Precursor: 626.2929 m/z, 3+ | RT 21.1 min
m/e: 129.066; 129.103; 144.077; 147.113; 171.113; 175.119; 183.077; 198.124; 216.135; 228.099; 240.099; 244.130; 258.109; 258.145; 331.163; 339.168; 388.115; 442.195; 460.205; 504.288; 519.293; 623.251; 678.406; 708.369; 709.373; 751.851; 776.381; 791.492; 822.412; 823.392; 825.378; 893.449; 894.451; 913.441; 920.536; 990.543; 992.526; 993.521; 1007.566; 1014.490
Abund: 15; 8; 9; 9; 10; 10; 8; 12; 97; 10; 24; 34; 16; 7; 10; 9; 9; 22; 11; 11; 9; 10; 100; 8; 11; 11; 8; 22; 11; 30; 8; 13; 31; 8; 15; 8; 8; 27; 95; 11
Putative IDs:
#1 [+26.0157]-NSFTC[+57.0215]QVTHEGNTVEK [35%]
#2 anything else [65%]
Measured neutral mass: 1875.857 Da
Annotation: 751.851 [y13 2+] | 1014.490 [y9] | 228.099 [b2] | 147.113 [y1] | 913.441 [y8] | 776.381 [y7] | 129.103 [y1-H2O] | 825.378 [y14 2+] | 258.145 [y2-H2O]

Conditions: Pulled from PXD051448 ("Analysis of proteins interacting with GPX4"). Taxon: Homo sapiens. The sample: strain: A375; material: cell lysate; genotype: overexpression of Flag-GPX4; extract: anti-Flag immunoprecipitation. Digestion protease: trypsin. Mass spectrometer: LTQ Orbitrap. Fragmentation method: HCD.